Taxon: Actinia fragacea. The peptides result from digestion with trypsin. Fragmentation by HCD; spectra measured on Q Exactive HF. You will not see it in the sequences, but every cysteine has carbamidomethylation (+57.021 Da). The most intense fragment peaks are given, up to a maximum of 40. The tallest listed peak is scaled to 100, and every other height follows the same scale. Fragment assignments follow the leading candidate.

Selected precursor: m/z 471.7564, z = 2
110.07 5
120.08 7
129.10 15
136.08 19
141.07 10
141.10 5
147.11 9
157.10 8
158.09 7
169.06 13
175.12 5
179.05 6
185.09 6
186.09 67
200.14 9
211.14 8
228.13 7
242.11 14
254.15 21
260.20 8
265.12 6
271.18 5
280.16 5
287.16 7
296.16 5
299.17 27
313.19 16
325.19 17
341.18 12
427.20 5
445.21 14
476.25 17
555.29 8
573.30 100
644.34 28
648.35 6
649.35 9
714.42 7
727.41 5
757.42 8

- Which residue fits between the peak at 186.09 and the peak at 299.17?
  Taking the difference yields 113.08, in agreement with leucine or isoleucine (L/I), residue mass 113.08.

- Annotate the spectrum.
  147.11: y1 +K
476.25: y4 +PTM
573.30: y5 +P
287.16: y5^2+
644.34: y6 +A
757.42: y7 +L
186.09: b2 +AN
299.17: b3 +L
129.10: y1-H2O
555.29: y5-H2O
169.06: b2-NH3
158.09: a2
271.18: a3
200.14: internal NL-CO
228.13: internal NL
296.16: internal PPT
427.20: internal PPTM

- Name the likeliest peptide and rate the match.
  ANLAPPTMK
Estimated confidence: very strong, 99%

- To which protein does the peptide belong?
  Actin, cytoplasmic-like (LOC116301916, A0A6P8IJM9, Actinia tenebrosa), residues 319 to 327.

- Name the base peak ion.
  m/z 573.30 corresponds to y5, i.e. the last 5 residues (PPTMK), charge 1+.

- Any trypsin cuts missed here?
  None present.

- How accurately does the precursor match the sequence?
  Using the theoretical m/z of 471.7575, one obtains an error of -2.3 ppm.